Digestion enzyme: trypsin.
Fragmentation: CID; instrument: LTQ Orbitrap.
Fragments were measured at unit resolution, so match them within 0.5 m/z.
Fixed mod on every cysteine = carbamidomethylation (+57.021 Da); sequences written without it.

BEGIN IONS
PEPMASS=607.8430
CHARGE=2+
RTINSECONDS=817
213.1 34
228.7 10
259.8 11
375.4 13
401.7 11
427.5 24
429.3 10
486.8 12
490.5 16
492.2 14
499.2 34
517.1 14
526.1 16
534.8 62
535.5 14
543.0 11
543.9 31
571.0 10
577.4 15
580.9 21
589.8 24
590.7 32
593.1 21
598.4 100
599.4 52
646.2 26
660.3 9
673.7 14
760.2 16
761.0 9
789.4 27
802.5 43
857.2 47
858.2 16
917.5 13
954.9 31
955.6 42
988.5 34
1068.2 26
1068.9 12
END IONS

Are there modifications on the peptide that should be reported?
No reportable modification.

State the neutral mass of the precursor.
Subtract 1.00728 from the m/z and multiply the result by 2: 1213.671 Da.

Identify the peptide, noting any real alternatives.
ILADANGKGDIK
Reliability: 99%
Other candidates: -

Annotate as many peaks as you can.
y3 at 375.4; y8²⁺ at 401.7; b11²⁺ at 534.8; b6 at 598.4; y8 at 802.5; y9 at 917.5; b10 at 955.6; y10 at 988.5

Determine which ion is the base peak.
At m/z 598.4: b6, corresponding to the first 6 residues (ILADAN), charge 1+.

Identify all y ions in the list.
y3, y8, y9 and y10.

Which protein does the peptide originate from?
33 kDa chaperonin (hslO, A0A2T5IPB4), residues 77 to 88.